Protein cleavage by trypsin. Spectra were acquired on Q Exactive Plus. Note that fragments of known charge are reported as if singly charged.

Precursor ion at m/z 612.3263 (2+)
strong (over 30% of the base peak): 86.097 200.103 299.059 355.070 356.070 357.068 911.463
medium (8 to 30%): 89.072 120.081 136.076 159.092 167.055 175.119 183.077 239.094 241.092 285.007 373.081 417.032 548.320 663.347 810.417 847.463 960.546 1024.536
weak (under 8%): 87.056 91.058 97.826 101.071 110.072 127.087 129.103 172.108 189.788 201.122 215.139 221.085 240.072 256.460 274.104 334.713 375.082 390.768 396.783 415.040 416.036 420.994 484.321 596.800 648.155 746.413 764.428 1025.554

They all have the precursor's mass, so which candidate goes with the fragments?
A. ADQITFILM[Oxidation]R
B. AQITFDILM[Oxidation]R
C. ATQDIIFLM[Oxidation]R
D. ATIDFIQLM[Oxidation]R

Answer: B
Matched b and y ions per candidate: 2 for A, 6 for B, 1 for C and 1 for D.

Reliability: 99%
Peak identities: [(86.10, "imm L/I"), (101.07, "imm Q"), (120.08, "imm F"), (172.11, "a2"), (175.12, "y1"), (183.08, "b2-NH3"), (200.10, "b2"), (484.32, "y4-CH4SO"), (548.32, "y4"), (663.35, "y5"), (746.41, "y6-CH4SO"), (810.42, "y6"), (847.46, "y7-CH4SO"), (911.46, "y7"), (960.55, "y8-CH4SO")]